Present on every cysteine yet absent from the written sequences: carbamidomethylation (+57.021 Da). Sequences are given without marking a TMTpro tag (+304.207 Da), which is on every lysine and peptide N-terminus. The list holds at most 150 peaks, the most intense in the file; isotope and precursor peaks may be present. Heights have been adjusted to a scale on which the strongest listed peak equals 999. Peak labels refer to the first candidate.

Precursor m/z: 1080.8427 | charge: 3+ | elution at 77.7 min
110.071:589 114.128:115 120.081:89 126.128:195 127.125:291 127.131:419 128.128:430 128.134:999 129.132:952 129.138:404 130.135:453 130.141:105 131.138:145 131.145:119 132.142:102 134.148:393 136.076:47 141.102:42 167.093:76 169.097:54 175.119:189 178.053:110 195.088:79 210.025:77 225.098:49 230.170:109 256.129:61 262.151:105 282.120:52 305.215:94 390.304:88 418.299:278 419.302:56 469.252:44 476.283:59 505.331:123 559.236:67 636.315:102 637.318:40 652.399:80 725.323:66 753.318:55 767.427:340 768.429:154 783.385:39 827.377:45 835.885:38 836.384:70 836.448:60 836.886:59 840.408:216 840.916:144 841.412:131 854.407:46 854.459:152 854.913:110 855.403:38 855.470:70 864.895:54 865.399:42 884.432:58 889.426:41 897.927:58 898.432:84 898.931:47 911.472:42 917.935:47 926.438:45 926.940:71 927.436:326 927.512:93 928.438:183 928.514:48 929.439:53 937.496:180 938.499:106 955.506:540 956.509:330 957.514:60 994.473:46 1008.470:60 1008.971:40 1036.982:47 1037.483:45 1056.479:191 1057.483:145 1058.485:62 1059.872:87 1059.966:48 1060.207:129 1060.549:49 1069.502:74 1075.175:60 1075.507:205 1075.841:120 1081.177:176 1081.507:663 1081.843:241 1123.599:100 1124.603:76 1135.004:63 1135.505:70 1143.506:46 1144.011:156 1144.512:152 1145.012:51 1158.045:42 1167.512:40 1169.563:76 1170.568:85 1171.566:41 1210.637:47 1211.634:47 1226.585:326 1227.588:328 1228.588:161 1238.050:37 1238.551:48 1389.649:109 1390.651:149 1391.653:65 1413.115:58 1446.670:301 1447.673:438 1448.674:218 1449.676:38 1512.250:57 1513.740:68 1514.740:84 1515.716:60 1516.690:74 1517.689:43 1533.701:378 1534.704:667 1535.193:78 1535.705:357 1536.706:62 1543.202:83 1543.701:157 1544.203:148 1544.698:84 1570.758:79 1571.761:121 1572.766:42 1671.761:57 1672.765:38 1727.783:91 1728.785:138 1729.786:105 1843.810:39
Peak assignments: 175.119 [y1], 262.151 [y2], 476.283 [y4], 636.315 [y5], 783.385 [y6], 840.408 [y7], 927.436 [y8], 1056.479 [y9], 1169.563 [y10], 1226.585 [y11], 1389.649 [y12], 1446.670 [y13], 1533.701 [y14], 835.885 [y15^2+], 1727.783 [y16], 1143.506 [y22^2+], 418.299 [b1], 505.331 [b2], 652.399 [b3], 767.427 [b4], 854.459 [b5], 955.506 [b6], 1123.599 [b8], 1210.637 [b9], 1513.740 [b12], 1570.758 [b13], 854.407 [b14^2+], 897.927 [b15^2+], 926.438 [b16^2+], 827.377 [y15-NH3^2+], 1135.004 [y22-NH3^2+], 836.448 [b5-H2O], 937.496 [b6-H2O], 390.304 [a1], 927.512 [a6], 1075.175 [prec-NH3^3+], 141.102 [int PA-CO], 167.093 [int GH-CO], 169.097 [int PA], 195.088 [int GH], 225.098 [int HS], 256.129 [int PAS], 282.120 [int GHS], 559.236 [int PASSTD], 110.071 [imm. H], 120.081 [imm. F], 136.076 [imm. Y], 305.215 [cleaved tag], 126.128 [tag reporter], 127.125 [tag reporter], 127.131 [tag reporter], 128.128 [tag reporter], 128.134 [tag reporter], 129.132 [tag reporter], 129.138 [tag reporter], 130.135 [tag reporter], 130.141 [tag reporter], 131.138 [tag reporter], 131.145 [tag reporter], 132.142 [tag reporter], 134.148 [tag reporter], 419.302 [b1 M+1], 637.318 [y5 M+1], 768.429 [b4 M+1], 836.384 [y15^2+ M+1], 836.886 [y15^2+ M+2], 841.412 [y7 M+1], 855.470 [b5 M+1], 898.432 [b15^2+ M+1], 898.931 [b15^2+ M+2], 926.940 [b16^2+ M+1], 928.438 [y8 M+1], 928.514 [a6 M+1], 929.439 [y8 M+2], 938.499 [b6-H2O M+1], 956.509 [b6 M+1], 957.514 [b6 M+2], 1057.483 [y9 M+1], 1058.485 [y9 M+2], 1075.507 [prec-NH3^3+ M+1], 1075.841 [prec-NH3^3+ M+2], 1124.603 [b8 M+1], 1135.505 [y22-NH3^2+ M+1], 1170.568 [y10 M+1], 1171.566 [y10 M+2], 1211.634 [b9 M+1], 1227.588 [y11 M+1], 1228.588 [y11 M+2], 1390.651 [y12 M+1], 1391.653 [y12 M+2], 1447.673 [y13 M+1], 1448.674 [y13 M+2], 1449.676 [y13 M+3], 1514.740 [b12 M+1], 1534.704 [y14 M+1], 1535.705 [y14 M+2], 1536.706 [y14 M+3], 1571.761 [b13 M+1], 1572.766 [b13 M+2], 1728.785 [y16 M+1], 1729.786 [y16 M+2]
Call: LSFDSTPASSTDGHSGYGLESGFCTISR
Conf.: almost certain
Molecular formula: C132[13C]7H211N35[15N]2O50S | Calculated monoisotopic mass: 3239.5002 Da | Intensity explained: 79% | Bond coverage: 23 of 27 | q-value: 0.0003 | Protein match: Cdc42 effector protein 1 (Cdc42ep1, Q91W92) | Protein's organism: Mus musculus | Residues whose order the peaks leave open: P7-A8, S10-D12, T25-I26

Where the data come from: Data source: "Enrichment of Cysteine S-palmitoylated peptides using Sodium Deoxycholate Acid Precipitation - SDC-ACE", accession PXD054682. Organisms in this study: Acyrthosiphon pisum and Mus musculus. The sample: material: tissue membrane protein fraction (pooled TMT mix of six tissues); tmt channels: kidney, heart, brain, liver, brown adipose tissue, white adipose tissue (2 replicates each), tissue mixture; extract: SDC-ACE enriched de-palmitoylated peptides; method: TMTpro labelling, high pH RP fractionation, Orbitrap Exploris 480, HCD; fraction: high pH fraction 05. Enzymatic digestion was performed using trypsin. Fragmentation was done with HCD.